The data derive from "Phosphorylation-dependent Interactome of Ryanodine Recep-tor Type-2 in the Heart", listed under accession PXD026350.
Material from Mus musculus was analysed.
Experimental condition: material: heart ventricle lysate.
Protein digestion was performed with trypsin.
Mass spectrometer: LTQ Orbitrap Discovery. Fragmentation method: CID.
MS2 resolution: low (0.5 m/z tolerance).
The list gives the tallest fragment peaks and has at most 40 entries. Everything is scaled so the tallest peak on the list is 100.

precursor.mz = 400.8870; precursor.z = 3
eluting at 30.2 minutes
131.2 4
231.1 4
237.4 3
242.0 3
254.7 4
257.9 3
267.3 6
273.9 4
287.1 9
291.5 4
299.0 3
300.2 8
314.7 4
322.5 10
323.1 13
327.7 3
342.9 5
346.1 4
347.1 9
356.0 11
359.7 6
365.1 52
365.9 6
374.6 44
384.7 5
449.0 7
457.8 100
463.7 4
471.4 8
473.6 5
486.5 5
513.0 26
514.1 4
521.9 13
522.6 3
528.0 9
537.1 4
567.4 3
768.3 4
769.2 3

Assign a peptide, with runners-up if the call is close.
- (+57.02)-TQWEKPQVK [85%]

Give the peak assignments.
457.8: y7++, 365.1: y6++, 374.6: y3, 513.0: y8-H2O++, 521.9: y8++, 356.0: y6-H2O++, 287.1: b2, 528.0: b8++, 471.4: y4, 131.2: a1

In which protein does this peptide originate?
Ryanodine receptor 2 (Ryr2, E9Q401), residues 4157 to 4165 (not unique: other genes encoding it, 1).

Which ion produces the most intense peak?
m/z 457.8 = y7++; the last 7 residues (WEKPQVK), charge 2+.

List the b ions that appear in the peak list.
b2 and b8.